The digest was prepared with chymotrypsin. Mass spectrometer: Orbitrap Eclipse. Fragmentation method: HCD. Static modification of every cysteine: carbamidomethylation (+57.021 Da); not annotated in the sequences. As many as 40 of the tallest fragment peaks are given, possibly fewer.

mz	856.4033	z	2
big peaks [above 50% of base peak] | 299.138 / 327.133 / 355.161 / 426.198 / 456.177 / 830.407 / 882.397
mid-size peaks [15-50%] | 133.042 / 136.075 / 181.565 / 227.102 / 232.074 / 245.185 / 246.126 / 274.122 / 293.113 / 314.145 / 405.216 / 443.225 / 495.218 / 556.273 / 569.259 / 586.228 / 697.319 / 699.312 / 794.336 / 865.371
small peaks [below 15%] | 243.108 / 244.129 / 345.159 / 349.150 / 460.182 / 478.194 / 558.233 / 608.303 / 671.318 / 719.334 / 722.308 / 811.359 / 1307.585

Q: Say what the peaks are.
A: 245.185 = y(2) +LL; 405.216 = y(3) +C; 830.407 = y(7); 327.133 = b(2) +YY; 456.177 = b(3) +E; 569.259 = b(4) +I; 697.319 = b(5) +Q; 811.359 = b(6) +N; 882.397 = b(7) +A; 1307.585 = b(11); 794.336 = b(6)-NH3; 865.371 = b(7)-NH3; 299.138 = a(2); 227.102 = int. PE; 232.074 = int. AC; 243.108 = int. QN; 246.126 = int. CL-CO; 274.122 = int. CL; 293.113 = int. YE; 314.145 = int. QNA; 345.159 = int. ACL; 355.161 = int. PEQ; 426.198 = int. APEQ; 586.228 = int. PEQAC; 699.312 = int. PEQACL; 133.042 = immonium C(cam); 136.075 = immonium Y

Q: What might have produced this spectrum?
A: YYEIQNAPEQACLL
Confidence: 99%